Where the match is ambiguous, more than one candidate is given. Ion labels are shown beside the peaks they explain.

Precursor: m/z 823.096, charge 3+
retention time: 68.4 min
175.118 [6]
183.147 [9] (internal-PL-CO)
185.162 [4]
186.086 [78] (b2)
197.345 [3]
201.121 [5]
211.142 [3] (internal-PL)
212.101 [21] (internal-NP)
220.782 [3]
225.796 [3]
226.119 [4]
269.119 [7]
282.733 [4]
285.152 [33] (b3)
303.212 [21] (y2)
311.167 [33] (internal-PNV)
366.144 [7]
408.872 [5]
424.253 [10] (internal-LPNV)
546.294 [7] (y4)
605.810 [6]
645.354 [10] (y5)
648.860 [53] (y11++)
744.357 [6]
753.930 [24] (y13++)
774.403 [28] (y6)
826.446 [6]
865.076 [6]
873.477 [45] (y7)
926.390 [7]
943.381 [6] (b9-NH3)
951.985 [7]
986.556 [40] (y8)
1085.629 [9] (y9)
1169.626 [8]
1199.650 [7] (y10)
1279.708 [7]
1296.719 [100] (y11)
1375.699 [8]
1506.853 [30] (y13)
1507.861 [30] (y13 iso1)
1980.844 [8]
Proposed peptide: GQVFDQNGNPLPNVIVEVQDRK as its M+1 isotope, probability 0.85
PTMs: none | Molecular formula: C107H172N32O35 | Backbone bonds with an ion: 12 of 21 | Measured neutral mass: 2466.266 Da (M+1 peak) | Residues the ladder does not order: G1-Q2, F4-N9, P10-L11, Q19-D20, R21-K22

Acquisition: Species sampled: Homo sapiens. The sample: material: urine; method: MStern blot, Q Exactive, 75 min gradient, DDA. Peptides were produced with trypsin as the protease. Fragmentation was carried out by HCD.